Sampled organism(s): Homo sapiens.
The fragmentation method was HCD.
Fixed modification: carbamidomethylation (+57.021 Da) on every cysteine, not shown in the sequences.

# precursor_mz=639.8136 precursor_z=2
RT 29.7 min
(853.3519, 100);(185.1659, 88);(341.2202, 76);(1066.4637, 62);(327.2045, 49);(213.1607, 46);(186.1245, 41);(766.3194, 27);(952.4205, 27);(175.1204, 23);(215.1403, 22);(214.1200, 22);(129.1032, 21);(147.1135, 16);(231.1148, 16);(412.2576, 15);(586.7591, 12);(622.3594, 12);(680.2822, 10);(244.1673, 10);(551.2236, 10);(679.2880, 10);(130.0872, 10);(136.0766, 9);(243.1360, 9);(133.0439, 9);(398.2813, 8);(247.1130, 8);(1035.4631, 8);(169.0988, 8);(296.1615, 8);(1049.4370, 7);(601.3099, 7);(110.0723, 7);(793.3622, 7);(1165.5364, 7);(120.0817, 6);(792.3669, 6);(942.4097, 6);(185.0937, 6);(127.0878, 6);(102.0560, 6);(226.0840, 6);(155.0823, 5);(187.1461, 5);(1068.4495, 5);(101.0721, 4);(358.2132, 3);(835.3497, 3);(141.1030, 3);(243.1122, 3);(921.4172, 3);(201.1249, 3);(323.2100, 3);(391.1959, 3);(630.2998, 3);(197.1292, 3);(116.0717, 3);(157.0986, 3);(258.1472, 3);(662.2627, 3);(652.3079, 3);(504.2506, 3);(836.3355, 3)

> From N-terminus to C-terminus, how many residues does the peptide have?
It contains 11 residues.

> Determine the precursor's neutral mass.
1277.613 Da, found by subtracting 1.00728 from the m/z and multiplying the difference by 2.

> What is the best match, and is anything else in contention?
IVNVSSQCSQ(deam)R [99%]

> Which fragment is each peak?
853.35 is y7; 185.17 is a2; 1066.46 is y9; 327.20 is b3; 213.16 is b2; 186.12 is int. VN-CO; 766.32 is y6; 952.42 is y8; 175.12 is y1; 214.12 is int. VN; 551.22 is y4; 679.29 is y5; 133.04 is imm(C(cam)); 1049.44 is y9-NH3; 1165.54 is y10; 101.07 is imm(Q); 391.20 is y3; 662.26 is y5-NH3